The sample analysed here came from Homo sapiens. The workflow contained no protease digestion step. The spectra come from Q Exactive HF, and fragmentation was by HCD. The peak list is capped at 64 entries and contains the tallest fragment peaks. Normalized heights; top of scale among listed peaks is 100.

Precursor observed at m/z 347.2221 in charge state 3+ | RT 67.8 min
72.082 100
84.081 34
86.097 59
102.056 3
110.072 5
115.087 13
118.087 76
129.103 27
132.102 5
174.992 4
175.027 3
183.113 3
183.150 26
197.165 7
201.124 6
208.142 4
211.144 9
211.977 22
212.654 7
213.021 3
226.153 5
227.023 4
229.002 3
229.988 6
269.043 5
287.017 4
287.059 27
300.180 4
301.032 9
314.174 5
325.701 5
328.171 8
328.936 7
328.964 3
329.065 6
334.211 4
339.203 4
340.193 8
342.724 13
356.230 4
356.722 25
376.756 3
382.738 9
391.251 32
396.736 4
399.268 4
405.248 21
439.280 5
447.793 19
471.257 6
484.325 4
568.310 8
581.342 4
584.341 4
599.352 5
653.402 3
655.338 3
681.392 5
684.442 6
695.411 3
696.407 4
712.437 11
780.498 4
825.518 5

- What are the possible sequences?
  KINKDLPLV 0.99

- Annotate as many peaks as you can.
  imm. V at 72.082, imm. K-NH3 at 84.081, imm. L/I at 86.097, y1 at 118.087, internal LP-CO at 183.150, internal LP at 211.144, b5++ at 300.180, b3-NH3 at 339.203, b3 at 356.230, b6++ at 356.722, b7-NH3++ at 396.736, b7++ at 405.248, internal INKD at 471.257, b4 at 484.325, b5-H2O at 581.342, b5 at 599.352, a6 at 684.442, b6-NH3 at 695.411, b6 at 712.437

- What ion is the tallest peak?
  m/z 72.082, ion imm. V, the immonium ion of valine.

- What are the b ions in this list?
  b3, b4, b5, b6 and b7.

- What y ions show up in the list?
  y1.

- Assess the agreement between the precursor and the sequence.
  The computed m/z is 347.2219; the error is therefore +0.7 ppm.